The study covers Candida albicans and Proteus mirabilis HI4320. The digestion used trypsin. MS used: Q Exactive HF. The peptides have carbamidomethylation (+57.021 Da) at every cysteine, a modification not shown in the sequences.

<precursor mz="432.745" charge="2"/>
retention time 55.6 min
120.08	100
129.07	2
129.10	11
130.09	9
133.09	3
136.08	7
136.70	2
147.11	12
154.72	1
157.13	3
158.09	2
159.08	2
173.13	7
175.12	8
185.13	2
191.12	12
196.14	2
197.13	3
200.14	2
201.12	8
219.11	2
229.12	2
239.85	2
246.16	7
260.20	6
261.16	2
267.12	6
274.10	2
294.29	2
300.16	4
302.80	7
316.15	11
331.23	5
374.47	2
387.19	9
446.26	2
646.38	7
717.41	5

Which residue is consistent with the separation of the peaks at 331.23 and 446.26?
It works out to 115.03, which fits aspartate (D) (residue mass 115.03).

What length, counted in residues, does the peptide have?
8 amino acid residues.

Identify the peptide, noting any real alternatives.
#1 FASLDALK, near certain, 99%

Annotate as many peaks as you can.
y1+ 147.11 | y2+ 260.20 | y3+ 331.23 | y4+ 446.26 | y6+ 646.38 | y7+ 717.41 | b2+ 219.11 | y1-H2O+ 129.10 | y1-NH3+ 130.09 | a2+ 191.12 | internal-AL-CO 157.13 | internal-AS 159.08 | internal-SL-CO 173.13 | internal-AL 185.13 | internal-SL 201.12 | internal-LD 229.12 | internal-LDA 300.16 | internal-SLD 316.15 | internal-ASLD 387.19 | imm F 120.08